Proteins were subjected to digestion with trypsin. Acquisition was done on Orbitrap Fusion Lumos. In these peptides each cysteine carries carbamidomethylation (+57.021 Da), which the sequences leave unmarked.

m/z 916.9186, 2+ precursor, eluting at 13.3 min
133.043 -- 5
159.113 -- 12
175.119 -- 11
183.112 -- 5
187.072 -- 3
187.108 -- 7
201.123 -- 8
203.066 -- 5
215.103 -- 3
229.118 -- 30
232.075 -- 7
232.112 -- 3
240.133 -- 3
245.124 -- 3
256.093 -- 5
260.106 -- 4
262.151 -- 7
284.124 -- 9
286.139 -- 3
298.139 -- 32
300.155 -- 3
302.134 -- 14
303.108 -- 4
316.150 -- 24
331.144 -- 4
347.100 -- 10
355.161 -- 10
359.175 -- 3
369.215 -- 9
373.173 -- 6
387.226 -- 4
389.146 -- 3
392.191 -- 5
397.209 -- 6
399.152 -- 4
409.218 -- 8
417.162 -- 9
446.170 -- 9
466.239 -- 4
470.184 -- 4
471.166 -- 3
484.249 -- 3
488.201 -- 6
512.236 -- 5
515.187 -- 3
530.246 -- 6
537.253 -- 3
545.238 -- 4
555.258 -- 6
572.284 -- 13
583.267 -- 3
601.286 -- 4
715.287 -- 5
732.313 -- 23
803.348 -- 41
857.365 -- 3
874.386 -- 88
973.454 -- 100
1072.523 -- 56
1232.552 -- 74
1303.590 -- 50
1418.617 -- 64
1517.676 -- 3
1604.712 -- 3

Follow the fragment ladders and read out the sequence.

The precursor ion at m/z 916.9186 carries charge 2+, so its neutral mass is 1831.823 Da.

y ladder from the C-terminus, baseline water + proton = 19.018:
y1 175.119: +156.101 = R
y2 262.151: +87.032 = S
y3 409.218: +147.067 = F
y4 572.284: +163.066 = Y
y5 732.313: +160.029 = C(+57.02)
y6 803.348: +71.035 = A
y7 874.386: +71.038 = A
y8 973.454: +99.068 = V
y9 1072.523: +99.069 = V
y10 1232.552: +160.029 = C(+57.02)
y11 1303.590: +71.038 = A
y12 1418.617: +115.027 = D
y13 1517.676: +99.059 = V
y14 1604.712: +87.036 = S
Last y -> MH+ (whole peptide): 228.12 = a gap consistent with D + L/I, or E + V

Starting from a proton (1.007), the b series reads from the N-terminus:
b2 229.118: +228.111 = a gap consistent with D + L/I, or E + V, or M + P
b3 316.150: +87.032 = S
b5 530.246: +214.096 = a gap consistent with D + V
b6 601.286: +71.040 = A

Partial sequence: [228.111 Da]SVDACVVAACYFSR.

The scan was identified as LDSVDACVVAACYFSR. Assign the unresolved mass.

228.111: LD, 228.111 by calculation
The whole peptide comes to 1831.823 Da, against 1831.823 measured.

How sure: very strong, 99%
Peak annotations: Imm-C(cam) (133.043), int. SV-CO (159.113), y1 (175.119), int. DA (187.072), int. SV (187.108), a2 (201.123), int. DS (203.066), int. VD (215.103), b2 (229.118), int. AC (232.075), int. CV-CO (232.112), y2-NH3 (245.124), int. CV (260.106), y2 (262.151), int. DSV-H2O (284.124), int. VDA (286.139), b3-H2O (298.139), int. DSV (302.134), b3 (316.150), int. ACV (331.144), int. DAC (347.100), int. CVV (359.175), int. SVDA (373.173), y3-NH3 (392.191), b4-H2O (397.209), y3 (409.218), int. DSVD (417.162), int. VDAC (446.170), int. CYF (471.166), b5-H2O (512.236), b5 (530.246), y4-NH3 (555.258), y4 (572.284), b6-H2O (583.267), b6 (601.286), y5-NH3 (715.287), y5 (732.313), y6 (803.348), y7-NH3 (857.365), y7 (874.386), y8 (973.454), y9 (1072.523), y10 (1232.552), y11 (1303.590), y12 (1418.617), y13 (1517.676), y14 (1604.712)